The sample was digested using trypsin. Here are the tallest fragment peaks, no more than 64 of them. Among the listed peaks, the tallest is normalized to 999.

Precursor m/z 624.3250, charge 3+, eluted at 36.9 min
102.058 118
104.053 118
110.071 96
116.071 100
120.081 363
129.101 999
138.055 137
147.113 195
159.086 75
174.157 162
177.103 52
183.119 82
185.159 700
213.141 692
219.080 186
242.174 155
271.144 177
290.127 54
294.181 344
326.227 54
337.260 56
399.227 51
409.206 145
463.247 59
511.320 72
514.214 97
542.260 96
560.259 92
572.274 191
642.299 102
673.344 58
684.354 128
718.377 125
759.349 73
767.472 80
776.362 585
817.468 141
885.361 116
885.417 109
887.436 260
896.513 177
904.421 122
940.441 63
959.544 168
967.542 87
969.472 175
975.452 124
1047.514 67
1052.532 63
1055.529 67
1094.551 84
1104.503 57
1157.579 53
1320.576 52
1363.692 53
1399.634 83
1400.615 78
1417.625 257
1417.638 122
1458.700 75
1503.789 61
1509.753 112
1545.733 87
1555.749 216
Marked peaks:
ion	m/z
y1	147.113
y2	294.181
y3	409.206
y4	572.274
y6	776.362
y7	904.421
y8	975.452
y9	1104.503
y11	1320.576
y12	1417.625
y13	1545.733
b7	767.472
b8	896.513
b9	967.542
y1-H2O	129.101
y6-NH3	759.349
y12-H2O	1399.634
y12-NH3	1400.615
int. PSEEA	514.214
immonium F	120.081
Rank 1: IVIKPSEEAQGFYDFK
Probability correct: 0.99
Lower-ranked matches: none found
PTMs: none; Molecular formula: C88H131N19O26; Error: +1.0 ppm; Backbone bonds with an ion: 11 of 15; Residues whose order the peaks leave open: I1-I3, S6-E7, G11-F12